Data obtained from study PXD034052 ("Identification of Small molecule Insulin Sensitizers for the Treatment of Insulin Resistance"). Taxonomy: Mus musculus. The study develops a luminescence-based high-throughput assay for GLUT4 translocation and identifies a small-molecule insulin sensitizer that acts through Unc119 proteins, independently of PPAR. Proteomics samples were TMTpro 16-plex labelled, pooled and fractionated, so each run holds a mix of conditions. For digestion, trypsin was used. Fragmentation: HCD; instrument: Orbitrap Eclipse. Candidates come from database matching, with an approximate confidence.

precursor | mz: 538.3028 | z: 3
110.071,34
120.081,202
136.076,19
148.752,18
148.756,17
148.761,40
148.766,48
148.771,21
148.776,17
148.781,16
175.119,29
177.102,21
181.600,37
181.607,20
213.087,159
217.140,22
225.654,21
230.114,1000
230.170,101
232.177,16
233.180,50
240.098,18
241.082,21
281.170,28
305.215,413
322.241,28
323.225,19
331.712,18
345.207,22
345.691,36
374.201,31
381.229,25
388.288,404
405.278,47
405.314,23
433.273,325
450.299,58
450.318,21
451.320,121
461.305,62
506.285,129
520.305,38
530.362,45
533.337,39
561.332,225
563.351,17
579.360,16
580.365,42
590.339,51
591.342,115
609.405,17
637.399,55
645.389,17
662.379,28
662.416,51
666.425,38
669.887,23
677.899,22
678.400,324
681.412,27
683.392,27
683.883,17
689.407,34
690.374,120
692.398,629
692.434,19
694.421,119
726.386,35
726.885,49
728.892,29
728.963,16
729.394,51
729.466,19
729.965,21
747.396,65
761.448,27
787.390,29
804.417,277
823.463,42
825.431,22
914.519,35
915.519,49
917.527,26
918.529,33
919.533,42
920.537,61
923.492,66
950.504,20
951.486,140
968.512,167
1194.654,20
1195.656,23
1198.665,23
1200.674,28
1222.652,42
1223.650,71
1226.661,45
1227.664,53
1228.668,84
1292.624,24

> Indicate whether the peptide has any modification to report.
Yes, the peptide is modified: a TMTpro tag on the N-terminus and a TMTpro tag on K7.

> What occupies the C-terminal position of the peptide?
That is asparagine (N).

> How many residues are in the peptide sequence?
It contains 9 residues.

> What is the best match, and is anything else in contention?
1. [TMTpro]-QQEGGFK[TMTpro]PN (high, 99%)

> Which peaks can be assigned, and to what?
120.081 is F immonium | 213.087 is y2-NH3 | 230.114 is y2 | 305.215 is cleaved tag | 331.712 is y3^2+ | 405.278 is a1 | 433.273 is b1 | 530.362 is K[TMTpro]P internal | 533.337 is a2 | 561.332 is b2 | 637.399 is GFK[TMTpro] internal | 645.389 is y3-NH3 | 662.379 is a3 | 662.416 is y3 | 683.392 is b7-H2O^2+ | 683.883 is b7-NH3^2+ | 690.374 is b3 | 692.398 is b7^2+ | 694.421 is GGFK[TMTpro] internal | 747.396 is b4 | 787.390 is b5-NH3 | 804.417 is b5 | 923.492 is a6 | 951.486 is b6

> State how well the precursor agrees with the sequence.
The computed m/z is 538.3028; the error is therefore 0.0 ppm.

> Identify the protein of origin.
Paraspeckle component 1 (Pspc1, Q8R326), residues 374 to 382.